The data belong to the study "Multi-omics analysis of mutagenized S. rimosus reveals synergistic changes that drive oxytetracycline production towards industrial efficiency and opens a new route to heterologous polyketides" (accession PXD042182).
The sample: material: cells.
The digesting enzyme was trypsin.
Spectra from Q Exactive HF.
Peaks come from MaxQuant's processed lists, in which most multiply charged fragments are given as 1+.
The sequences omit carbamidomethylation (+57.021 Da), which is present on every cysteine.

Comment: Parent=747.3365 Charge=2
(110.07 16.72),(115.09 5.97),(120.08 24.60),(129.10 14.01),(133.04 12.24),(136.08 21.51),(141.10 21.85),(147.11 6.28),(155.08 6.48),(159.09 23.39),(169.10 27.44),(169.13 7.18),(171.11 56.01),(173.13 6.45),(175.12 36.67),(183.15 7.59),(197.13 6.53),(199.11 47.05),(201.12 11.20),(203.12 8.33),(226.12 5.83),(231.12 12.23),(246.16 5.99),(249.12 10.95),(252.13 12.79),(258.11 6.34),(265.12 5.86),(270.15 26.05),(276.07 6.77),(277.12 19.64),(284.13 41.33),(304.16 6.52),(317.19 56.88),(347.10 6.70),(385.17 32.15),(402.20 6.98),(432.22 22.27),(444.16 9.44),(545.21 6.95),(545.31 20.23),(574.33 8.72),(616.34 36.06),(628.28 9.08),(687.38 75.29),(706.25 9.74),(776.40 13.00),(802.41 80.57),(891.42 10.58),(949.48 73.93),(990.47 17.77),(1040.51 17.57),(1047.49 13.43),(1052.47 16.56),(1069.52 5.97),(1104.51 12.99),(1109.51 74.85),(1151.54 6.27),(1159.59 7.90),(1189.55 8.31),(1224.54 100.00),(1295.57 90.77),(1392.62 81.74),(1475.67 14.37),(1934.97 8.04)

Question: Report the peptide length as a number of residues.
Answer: Its length is 14 residues.

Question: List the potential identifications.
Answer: TPADCFDAALDAAR
Confidence in the match: 99%

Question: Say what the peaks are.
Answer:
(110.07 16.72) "?",(115.09 5.97) "?",(120.08 24.60) "immonium F",(129.10 14.01) "?",(133.04 12.24) "immonium C(cam)",(136.08 21.51) "?",(141.10 21.85) "int. PA-CO",(147.11 6.28) "?",(155.08 6.48) "?",(159.09 23.39) "?",(169.10 27.44) "int. PA",(169.13 7.18) "?",(171.11 56.01) "a2",(173.13 6.45) "?",(175.12 36.67) "y1",(183.15 7.59) "?",(197.13 6.53) "?",(199.11 47.05) "b2",(201.12 11.20) "?",(203.12 8.33) "?",(226.12 5.83) "?",(231.12 12.23) "?",(246.16 5.99) "y2",(249.12 10.95) "?",(252.13 12.79) "b3-H2O",(258.11 6.34) "int. DAA",(265.12 5.86) "?",(270.15 26.05) "b3",(276.07 6.77) "int. DC",(277.12 19.64) "?",(284.13 41.33) "int. PAD",(304.16 6.52) "?",(317.19 56.88) "y3",(347.10 6.70) "int. ADC",(385.17 32.15) "b4",(402.20 6.98) "?",(432.22 22.27) "y4",(444.16 9.44) "int. PADC",(545.21 6.95) "b5",(545.31 20.23) "y5",(574.33 8.72) "?",(616.34 36.06) "y6",(628.28 9.08) "?",(687.38 75.29) "y7",(706.25 9.74) "int. PADCFD",(776.40 13.00) "?",(802.41 80.57) "y8",(891.42 10.58) "?",(949.48 73.93) "y9",(990.47 17.77) "?",(1040.51 17.57) "?",(1047.49 13.43) "?",(1052.47 16.56) "?",(1069.52 5.97) "?",(1104.51 12.99) "?",(1109.51 74.85) "y10",(1151.54 6.27) "?",(1159.59 7.90) "?",(1189.55 8.31) "?",(1224.54 100.00) "y11",(1295.57 90.77) "y12",(1392.62 81.74) "y13",(1475.67 14.37) "?",(1934.97 8.04) "?"